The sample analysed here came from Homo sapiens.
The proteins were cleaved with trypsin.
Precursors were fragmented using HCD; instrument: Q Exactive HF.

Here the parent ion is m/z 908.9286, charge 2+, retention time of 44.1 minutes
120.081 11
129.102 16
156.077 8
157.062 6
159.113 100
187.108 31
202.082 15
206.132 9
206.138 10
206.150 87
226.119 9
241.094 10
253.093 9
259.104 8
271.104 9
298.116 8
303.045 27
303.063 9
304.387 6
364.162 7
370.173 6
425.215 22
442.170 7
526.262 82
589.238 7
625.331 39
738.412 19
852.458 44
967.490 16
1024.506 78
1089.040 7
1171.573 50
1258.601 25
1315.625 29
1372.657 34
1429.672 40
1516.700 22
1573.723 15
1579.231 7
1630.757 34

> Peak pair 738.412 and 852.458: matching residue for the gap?
The gap amounts to 114.046; the matching residue is asparagine (N) at residue mass 114.043.

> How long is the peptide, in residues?
The peptide has 19 residues.

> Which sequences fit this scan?
SVGGSGGGSFGDNLVTRSY - 0.99

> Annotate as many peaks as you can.
120.081,immonium F
159.113,a(2)
187.108,b(2)
202.082,GGS internal
226.119,b(3)-H2O
259.104,GGSG internal
370.173,b(5)-H2O
425.215,y(3)
526.262,y(4)
625.331,y(5)
738.412,y(6)
852.458,y(7)
967.490,y(8)
1024.506,y(9)
1171.573,y(10)
1258.601,y(11)
1315.625,y(12)
1372.657,y(13)
1429.672,y(14)
1516.700,y(15)
1573.723,y(16)
1630.757,y(17)